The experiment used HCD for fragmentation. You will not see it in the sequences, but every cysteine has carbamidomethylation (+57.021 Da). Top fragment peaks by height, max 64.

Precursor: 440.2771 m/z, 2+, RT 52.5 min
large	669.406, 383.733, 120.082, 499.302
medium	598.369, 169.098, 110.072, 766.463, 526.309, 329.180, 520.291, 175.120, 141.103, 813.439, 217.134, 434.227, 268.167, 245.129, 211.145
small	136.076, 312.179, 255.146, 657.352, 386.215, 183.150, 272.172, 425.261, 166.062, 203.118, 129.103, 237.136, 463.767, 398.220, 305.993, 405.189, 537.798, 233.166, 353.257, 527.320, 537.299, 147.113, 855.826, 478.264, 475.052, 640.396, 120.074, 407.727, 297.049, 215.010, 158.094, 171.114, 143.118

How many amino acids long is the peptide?
Residue count: 8.

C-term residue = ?
Arginine, R.

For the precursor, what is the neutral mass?
Evaluating 2 × (m/z − 1.00728) gives 878.540 Da.

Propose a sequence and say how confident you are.
LPAVLNPR 99%

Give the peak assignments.
175.120 [y1], 272.172 [y2], 386.215 [y3], 499.302 [y4], 598.369 [y5], 669.406 [y6], 766.463 [y7], 383.733 [y7²⁺], 211.145 [b2], 158.094 [y1-NH3], 255.146 [y2-NH3], 183.150 [a2], 141.103 [internal PA-CO], 143.118 [internal AV-CO], 169.098 [internal PA], 171.114 [internal AV], 268.167 [internal PAV]

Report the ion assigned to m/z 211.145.
You are looking at b2 at m/z 211.145, which corresponds to the first 2 residues (LP), charge 1+.

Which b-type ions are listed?
b2.

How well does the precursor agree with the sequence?
Calculation gives m/z 440.2742, hence an error of +6.7 ppm.

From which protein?
von Willebrand factor A domain-containing protein 5A (VWA5A, O00534), residues 145 to 152; it is shared, with other genes numbering 1.